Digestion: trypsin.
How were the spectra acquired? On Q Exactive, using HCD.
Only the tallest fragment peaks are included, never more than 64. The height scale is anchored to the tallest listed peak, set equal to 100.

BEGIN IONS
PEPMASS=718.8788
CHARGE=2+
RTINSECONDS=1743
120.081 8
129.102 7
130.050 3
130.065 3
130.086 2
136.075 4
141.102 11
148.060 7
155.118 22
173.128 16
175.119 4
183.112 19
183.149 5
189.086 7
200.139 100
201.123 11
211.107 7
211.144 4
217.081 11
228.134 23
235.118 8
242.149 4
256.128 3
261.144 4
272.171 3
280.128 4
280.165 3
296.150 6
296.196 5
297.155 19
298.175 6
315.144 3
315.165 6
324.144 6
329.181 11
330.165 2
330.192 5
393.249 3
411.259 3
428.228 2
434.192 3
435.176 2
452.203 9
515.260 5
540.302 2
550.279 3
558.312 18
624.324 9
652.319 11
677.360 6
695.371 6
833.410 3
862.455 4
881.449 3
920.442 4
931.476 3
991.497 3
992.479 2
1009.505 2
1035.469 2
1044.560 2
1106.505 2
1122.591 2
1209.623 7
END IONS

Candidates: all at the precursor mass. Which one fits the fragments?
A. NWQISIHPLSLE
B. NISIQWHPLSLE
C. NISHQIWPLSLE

B, which is NISIQWHPLSLE. Ion matches (b and y): 4 for A, 10 for B and 7 for C.

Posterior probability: 99%
Matched peaks: {"130.050": "y1-18", "148.060": "y1", "173.128": "internal-IS-28", "183.112": "internal-IS-18", "183.149": "internal-PL-28", "200.139": "a2", "201.123": "internal-IS", "211.107": "b2-17", "211.144": "internal-PL", "228.134": "b2", "235.118": "internal-HP", "242.149": "internal-IQ", "261.144": "y2", "280.165": "internal-PLS-18", "296.150": "internal-WH-28", "297.155": "b3-18", "298.175": "internal-PLS", "315.144": "internal-QW", "315.165": "b3", "324.144": "internal-WH", "329.181": "internal-SIQ", "330.165": "y3-18", "411.259": "internal-PLSL", "428.228": "internal-IQW", "452.203": "internal-QWH", "515.260": "internal-SIQW", "540.302": "y5-18", "558.312": "y5", "677.360": "y6-18", "695.371": "y6", "881.449": "y7", "991.497": "y8-18", "992.479": "y8-17", "1009.505": "y8", "1122.591": "y9", "1209.623": "y10"}